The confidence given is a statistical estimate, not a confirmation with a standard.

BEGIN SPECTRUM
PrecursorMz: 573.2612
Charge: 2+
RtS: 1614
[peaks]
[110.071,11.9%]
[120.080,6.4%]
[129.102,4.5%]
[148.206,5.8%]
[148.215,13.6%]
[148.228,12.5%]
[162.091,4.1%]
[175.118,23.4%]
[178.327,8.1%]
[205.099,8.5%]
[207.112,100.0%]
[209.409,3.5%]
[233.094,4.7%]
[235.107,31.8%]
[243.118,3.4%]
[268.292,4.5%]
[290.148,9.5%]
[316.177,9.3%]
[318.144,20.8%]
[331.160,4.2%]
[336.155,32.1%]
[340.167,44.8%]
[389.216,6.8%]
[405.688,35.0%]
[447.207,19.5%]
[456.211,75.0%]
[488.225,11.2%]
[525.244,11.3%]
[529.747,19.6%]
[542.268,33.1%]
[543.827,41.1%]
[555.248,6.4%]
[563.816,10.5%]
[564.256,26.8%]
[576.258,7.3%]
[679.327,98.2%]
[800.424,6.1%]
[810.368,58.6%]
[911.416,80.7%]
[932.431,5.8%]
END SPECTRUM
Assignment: SFTMHH[Oxidation]VDR, probability 98%
Modified residues: oxidation on H6; Formula: C48H72N16O15S; Explained intensity: 83%; Backbone bonds with an ion: 8 of 8; Residues whose order the peaks leave open: none
Peak labels:
imm(H)	110.071
imm(F)	120.080
y1	175.118
int. TM-CO	205.099
a2	207.112
int. TM	233.094
b2	235.107
y2	290.148
b3-H2O	318.144
y5-H2O++	331.160
b3	336.155
y5++	340.167
y3	389.216
y6++	405.688
y7-H2O++	447.207
y7++	456.211
y4-NH3	525.244
y8++	529.747
y4	542.268
p-H2O++	564.256
y5	679.327
y6	810.368
y7	911.416

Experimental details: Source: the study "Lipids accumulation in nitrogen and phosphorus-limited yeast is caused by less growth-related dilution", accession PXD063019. Organisms in this study: Yarrowia lipolytica and Rhodotorula toruloides. Recorded for this sample: strain: IFO0880; material: cells; method: label-free data-dependent acquisition, Orbitrap Fusion Lumos. The sample was digested using trypsin. Fragmentation | HCD.